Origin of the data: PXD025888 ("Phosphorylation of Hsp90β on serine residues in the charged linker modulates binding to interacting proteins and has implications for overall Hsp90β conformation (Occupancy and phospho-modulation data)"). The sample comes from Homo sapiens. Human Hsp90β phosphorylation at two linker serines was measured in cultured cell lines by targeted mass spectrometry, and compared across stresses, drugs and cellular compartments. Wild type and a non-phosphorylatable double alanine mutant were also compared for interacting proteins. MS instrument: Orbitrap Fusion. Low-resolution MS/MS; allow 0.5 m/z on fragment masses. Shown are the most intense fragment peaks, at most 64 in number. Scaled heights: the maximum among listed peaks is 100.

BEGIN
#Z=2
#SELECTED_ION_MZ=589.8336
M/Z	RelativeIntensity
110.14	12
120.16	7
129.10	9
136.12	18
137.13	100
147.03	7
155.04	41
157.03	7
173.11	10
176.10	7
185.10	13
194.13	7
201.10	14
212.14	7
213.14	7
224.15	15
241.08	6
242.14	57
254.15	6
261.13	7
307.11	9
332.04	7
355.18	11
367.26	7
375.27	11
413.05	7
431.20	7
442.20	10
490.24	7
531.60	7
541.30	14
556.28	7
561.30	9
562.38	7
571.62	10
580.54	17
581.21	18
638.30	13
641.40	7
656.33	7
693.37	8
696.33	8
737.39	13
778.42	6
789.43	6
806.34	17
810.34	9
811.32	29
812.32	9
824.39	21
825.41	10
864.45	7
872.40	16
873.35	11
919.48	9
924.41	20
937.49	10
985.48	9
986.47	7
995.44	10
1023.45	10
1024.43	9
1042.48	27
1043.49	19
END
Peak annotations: 155.04 [y_1]; 242.14 [y_2]; 355.18 [y_3]; 442.20 [y_4]; 541.30 [y_5]; 656.33 [y_6]; 872.40 [y_8]; 985.48 [y_9]; 1042.48 [y_10]; 194.13 [b_2]; 307.11 [b_3]; 638.30 [b_6]; 737.39 [b_7]; 824.39 [b_8]; 937.49 [b_9]; 137.13 [y_1-H2O]; 224.15 [y_2-H2O]; 176.10 [b_2-H2O]; 806.34 [b_8-H2O]; 919.48 [b_9-H2O]; 825.41 [b_8 13C]; 873.35 [y_8 13C]; 986.47 [y_9 13C]; 1043.49 [y_10 13C]
Candidate: K(+8.01)GLSEDVSISK(+8.01), 0.99
Modified residues: a heavy SILAC label on K1 and a heavy SILAC label on K11; Chemical formula: C37[13C]12H87N9[15N]4O19; Explained intensity: 54%; Measured neutral mass: 1177.653 Da; Order not fixed by the main ion series: S4-E5